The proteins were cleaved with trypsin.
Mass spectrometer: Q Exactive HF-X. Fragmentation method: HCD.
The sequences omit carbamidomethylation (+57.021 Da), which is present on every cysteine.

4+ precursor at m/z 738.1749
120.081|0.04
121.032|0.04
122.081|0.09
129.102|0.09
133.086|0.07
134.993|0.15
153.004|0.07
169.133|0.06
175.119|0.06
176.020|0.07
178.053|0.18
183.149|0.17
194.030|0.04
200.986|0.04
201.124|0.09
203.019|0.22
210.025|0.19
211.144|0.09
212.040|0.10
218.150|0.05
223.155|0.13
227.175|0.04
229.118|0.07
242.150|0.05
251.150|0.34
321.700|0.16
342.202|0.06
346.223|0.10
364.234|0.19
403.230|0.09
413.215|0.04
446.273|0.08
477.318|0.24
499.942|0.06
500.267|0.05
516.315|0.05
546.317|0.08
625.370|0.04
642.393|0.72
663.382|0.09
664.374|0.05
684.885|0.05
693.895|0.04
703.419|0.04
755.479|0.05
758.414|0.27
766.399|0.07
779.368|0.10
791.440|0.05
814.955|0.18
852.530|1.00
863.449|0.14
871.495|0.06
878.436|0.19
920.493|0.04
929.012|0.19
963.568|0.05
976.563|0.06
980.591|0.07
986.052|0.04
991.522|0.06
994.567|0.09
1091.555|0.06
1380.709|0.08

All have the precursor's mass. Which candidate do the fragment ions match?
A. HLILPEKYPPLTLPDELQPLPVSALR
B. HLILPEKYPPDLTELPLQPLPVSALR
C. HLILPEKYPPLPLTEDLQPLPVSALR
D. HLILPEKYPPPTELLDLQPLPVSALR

HLILPEKYPPPTELLDLQPLPVSALR, option D. The matched b and y ions number 14 for A, 14 for B, 15 for C and 18 for D.

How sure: firm, 99%
Peak annotations:
m/z 175.119: y1
m/z 183.149: int. LP-CO
m/z 201.124: int. LD-CO
m/z 211.144: int. LP
m/z 223.155: a2
m/z 227.175: int. LI
m/z 229.118: int. LD
m/z 242.150: int. LQ
m/z 251.150: b2
m/z 321.700: y6²⁺
m/z 342.202: int. LLD
m/z 346.223: b3-H2O
m/z 364.234: b3
m/z 446.273: y4
m/z 477.318: b4
m/z 546.317: b9²⁺
m/z 625.370: y6-NH3
m/z 642.393: y6
m/z 684.885: b12-H2O²⁺
m/z 693.895: b12²⁺
m/z 703.419: b6
m/z 755.479: y7
m/z 758.414: b13²⁺
m/z 814.955: b14²⁺
m/z 852.530: y8
m/z 871.495: b15²⁺
m/z 920.493: b16-NH3²⁺
m/z 929.012: b16²⁺
m/z 963.568: y9-NH3
m/z 976.563: b8-H2O
m/z 980.591: y9
m/z 994.567: b8
Likely co-fragmented peptide: LGEHNIDVLEGNEQFINAAK/3 at m/z 737.71, with y2 218.150, y4 403.230, y5 516.315, y6 663.382, b7 779.368, y7 791.440, b8 878.436, b9 991.522, y10 1091.555